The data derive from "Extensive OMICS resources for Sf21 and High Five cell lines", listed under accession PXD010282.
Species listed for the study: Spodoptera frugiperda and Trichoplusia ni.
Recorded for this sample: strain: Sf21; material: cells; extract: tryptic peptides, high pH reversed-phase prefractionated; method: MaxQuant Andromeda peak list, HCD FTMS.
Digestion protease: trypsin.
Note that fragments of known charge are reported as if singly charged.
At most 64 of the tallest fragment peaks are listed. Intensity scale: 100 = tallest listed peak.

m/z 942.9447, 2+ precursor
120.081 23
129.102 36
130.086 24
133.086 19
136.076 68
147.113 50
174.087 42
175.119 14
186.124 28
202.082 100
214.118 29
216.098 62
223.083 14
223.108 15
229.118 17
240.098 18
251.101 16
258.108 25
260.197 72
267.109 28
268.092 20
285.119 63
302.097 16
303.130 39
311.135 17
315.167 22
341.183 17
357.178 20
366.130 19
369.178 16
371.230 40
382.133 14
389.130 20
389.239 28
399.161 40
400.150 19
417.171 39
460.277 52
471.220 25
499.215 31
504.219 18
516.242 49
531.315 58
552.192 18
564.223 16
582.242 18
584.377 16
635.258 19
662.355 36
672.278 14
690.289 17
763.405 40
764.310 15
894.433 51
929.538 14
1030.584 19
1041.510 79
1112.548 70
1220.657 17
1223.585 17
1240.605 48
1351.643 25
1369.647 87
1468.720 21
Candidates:
1. NSTNVEQAFMTMAAEIK: 99%
Theoretical neutral mass: 1883.8757 Da; Explained intensity: 72%; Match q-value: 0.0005; Neutral mass: 1883.875 Da
Peak labels: b2+ 202.082 | y12+ 1369.647 | y9+ 1041.510 | y2+ 260.197 | y10+ 1112.548 | b3-H2O+ 285.119 | internal TN 216.098 | y5+ 531.315 | y4+ 460.277 | y1+ 147.113 | b5+ 516.242 | y11+ 1240.605 | a2+ 174.087 | b4-H2O+ 399.161 | y3-H2O+ 371.230 | y7+ 763.405 | b3+ 303.130 | b4+ 417.171 | y6+ 662.355 | y1-H2O+ 129.102 | b5-NH3+ 499.215 | internal NV 214.118 | y3+ 389.239 | internal NV-CO 186.124 | internal NVEQ 471.220 | y12-H2O+ 1351.643 | internal EQ 258.108 | y1-NH3+ 130.086 | imm(F) 120.081 | internal TNV 315.167 | y13+ 1468.720 | internal VEQ 357.178 | b4-NH3+ 400.150 | internal EQ-H2O 240.098 | y11-NH3+ 1223.585 | internal VE 229.118